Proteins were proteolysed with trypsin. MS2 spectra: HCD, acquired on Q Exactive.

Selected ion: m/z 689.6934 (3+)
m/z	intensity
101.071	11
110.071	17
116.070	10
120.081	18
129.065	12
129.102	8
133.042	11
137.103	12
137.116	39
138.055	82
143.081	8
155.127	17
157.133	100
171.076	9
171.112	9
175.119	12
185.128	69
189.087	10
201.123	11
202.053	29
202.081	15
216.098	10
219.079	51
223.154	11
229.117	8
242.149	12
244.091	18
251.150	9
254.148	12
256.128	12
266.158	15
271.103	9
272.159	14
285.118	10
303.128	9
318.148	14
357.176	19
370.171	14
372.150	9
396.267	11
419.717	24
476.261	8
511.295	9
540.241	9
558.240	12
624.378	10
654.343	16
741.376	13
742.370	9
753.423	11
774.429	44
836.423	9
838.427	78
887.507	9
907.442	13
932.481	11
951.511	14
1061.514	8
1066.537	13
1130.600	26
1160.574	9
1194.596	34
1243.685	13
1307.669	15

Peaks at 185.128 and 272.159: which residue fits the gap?
Delta = 87.031; match: serine (S) (residue mass 87.032).

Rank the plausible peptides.
LASTNSSVLGADLPSSM[+15.9949]K[+8.0142]EK[+8.0142], 99%

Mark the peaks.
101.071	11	?
110.071	17	?
116.070	10	?
120.081	18	?
129.065	12	?
129.102	8	?
133.042	11	?
137.103	12	?
137.116	39	y1-H2O
138.055	82	?
143.081	8	?
155.127	17	y1
157.133	100	a2
171.076	9	?
171.112	9	?
175.119	12	?
185.128	69	b2
189.087	10	?
201.123	11	?
202.053	29	?
202.081	15	?
216.098	10	?
219.079	51	?
223.154	11	?
229.117	8	?
242.149	12	internal-LGA
244.091	18	internal-GAD
251.150	9	?
254.148	12	b3-H2O
256.128	12	?
266.158	15	y2-H2O
271.103	9	?
272.159	14	b3
285.118	10	internal-STN-H2O
303.128	9	internal-STN
318.148	14	?
357.176	19	internal-LGAD
370.171	14	?
372.150	9	?
396.267	11	?
419.717	24	y7^2
476.261	8	y8^2
511.295	9	?
540.241	9	?
558.240	12	?
624.378	10	?
654.343	16	y5
741.376	13	y6
742.370	9	b8-H2O
753.423	11	?
774.429	44	y7-CH4SO
836.423	9	?
838.427	78	y7
887.507	9	y8-CH4SO
907.442	13	?
932.481	11	?
951.511	14	y8
1061.514	8	?
1066.537	13	y9
1130.600	26	y11-CH4SO
1160.574	9	?
1194.596	34	y11
1243.685	13	y12-CH4SO
1307.669	15	y12

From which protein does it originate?
Treacle protein (TCOF1, Q13428), residues 105 to 124.

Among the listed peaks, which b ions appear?
b2 and b3.